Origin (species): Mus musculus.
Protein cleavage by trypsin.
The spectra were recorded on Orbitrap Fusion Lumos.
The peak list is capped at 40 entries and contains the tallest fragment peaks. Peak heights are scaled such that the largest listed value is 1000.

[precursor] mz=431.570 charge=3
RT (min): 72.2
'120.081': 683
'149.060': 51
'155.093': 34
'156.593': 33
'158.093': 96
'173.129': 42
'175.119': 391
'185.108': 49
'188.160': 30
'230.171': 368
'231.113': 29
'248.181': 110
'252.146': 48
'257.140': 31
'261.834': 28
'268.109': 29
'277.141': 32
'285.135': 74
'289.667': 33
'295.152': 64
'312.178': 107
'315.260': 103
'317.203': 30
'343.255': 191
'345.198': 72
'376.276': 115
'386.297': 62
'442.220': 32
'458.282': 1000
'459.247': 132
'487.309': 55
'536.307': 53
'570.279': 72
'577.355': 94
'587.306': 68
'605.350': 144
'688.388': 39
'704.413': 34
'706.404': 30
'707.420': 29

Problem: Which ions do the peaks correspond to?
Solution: 175.119: y1 +R, 312.178: y2 +H, 156.593: y2++, 459.247: y3 +F, 587.306: y4 +Q, 343.255: b1 +(tmt)-L, 458.282: b2 +D, 605.350: b3 +F, 706.404: b4 +T, 158.093: y1-NH3, 295.152: y2-NH3, 442.220: y3-NH3, 570.279: y4-NH3, 688.388: b4-H2O, 315.260: a1, 577.355: a3, 257.140: int. FH-CO, 285.135: int. FH, 120.081: imm. F, 230.171: intact tag

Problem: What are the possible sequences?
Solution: {"(tmt)-LDFTQFHR": 0.99}

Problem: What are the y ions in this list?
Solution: y1, y2, y3 and y4.

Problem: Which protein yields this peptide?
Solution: CBP80/20-dependent translation initiation factor (Ctif, Q6PEE2), residues 120 to 127.

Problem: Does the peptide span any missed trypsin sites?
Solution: None present.

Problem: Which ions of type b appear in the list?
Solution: b1, b2, b3 and b4.